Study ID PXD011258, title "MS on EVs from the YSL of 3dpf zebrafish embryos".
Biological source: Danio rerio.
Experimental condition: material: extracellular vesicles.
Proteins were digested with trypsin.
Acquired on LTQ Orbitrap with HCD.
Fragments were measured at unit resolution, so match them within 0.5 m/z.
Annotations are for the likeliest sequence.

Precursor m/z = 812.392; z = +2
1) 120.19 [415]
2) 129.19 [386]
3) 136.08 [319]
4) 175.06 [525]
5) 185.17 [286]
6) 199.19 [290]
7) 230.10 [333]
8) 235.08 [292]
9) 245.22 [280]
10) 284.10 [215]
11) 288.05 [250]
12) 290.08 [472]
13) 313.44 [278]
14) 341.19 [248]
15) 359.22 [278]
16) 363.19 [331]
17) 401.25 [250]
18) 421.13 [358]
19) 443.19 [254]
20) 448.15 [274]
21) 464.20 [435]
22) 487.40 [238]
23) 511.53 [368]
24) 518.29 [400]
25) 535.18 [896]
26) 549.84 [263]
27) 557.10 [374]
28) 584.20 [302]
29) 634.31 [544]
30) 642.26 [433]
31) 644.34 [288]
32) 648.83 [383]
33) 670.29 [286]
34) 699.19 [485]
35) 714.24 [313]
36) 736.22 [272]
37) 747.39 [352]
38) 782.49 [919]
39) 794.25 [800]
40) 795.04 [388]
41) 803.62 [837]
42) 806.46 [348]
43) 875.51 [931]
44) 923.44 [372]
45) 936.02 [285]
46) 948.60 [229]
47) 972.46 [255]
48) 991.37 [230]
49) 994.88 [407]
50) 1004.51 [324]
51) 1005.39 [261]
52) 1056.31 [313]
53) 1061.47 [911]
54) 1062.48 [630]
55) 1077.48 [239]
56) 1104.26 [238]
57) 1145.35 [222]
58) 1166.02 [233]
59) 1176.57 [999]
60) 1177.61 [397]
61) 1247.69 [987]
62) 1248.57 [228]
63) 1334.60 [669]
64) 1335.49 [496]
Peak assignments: 120.19 = imm. F; 175.06 = y1; 288.05 = y2-H2O; 290.08 = b3; 359.22 = b4-H2O; 363.19 = y3; 448.15 = b5; 464.20 = y4; 535.18 = y5; 634.31 = y6; 747.39 = y7; 803.62 = parent-H2O 2+; 875.51 = y8; 972.46 = b10-H2O; 1004.51 = y9; 1005.39 = y9 13C; 1061.47 = y10; 1062.48 = y10 13C; 1176.57 = y11; 1177.61 = y11 13C; 1247.69 = y12; 1248.57 = y12 13C; 1334.60 = y13; 1335.49 = y13 13C
Sequence: AAFSADGEQIVATGMR
Confidence: 99%
Modified residues: none | Backbone bonds with an ion: 12 of 15 | Precursor neutral mass: 1622.769 Da